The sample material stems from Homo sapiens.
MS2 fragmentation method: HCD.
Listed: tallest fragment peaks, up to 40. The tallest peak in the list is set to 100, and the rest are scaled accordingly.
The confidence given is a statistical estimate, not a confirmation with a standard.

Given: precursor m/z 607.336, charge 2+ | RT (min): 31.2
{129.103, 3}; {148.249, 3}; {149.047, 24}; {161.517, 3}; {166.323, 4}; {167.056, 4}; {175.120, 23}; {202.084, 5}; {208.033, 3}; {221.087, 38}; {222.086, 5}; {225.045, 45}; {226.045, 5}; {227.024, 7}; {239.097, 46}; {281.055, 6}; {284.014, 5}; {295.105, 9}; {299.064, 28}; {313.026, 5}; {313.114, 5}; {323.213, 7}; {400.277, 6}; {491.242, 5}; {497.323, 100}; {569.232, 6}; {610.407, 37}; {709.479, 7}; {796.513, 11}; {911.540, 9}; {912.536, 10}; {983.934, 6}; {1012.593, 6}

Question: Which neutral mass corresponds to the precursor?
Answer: (m/z − 1.00728) × 2 = 1212.657 Da.

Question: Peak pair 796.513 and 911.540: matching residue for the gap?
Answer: Observed difference: 115.027. Matching residue: aspartate (D). Residue mass: 115.027.

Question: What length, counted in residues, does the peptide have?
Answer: Number of residues: 11.

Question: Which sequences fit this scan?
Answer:
#1 SNTDSVLPPKR	99%

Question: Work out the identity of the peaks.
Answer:
ion	m/z
y1	175.120
b2	202.084
internal PPK	323.213
y4	497.323
y5	610.407
y6	709.479
y7	796.513
y8	911.540
y8 13C	912.536
y9	1012.593

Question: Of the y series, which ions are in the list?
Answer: y1, y4, y5, y6, y7, y8 and y9.

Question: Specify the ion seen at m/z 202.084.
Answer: The signal at m/z 202.084 is annotated b2: the first 2 residues (SN), charge 1+.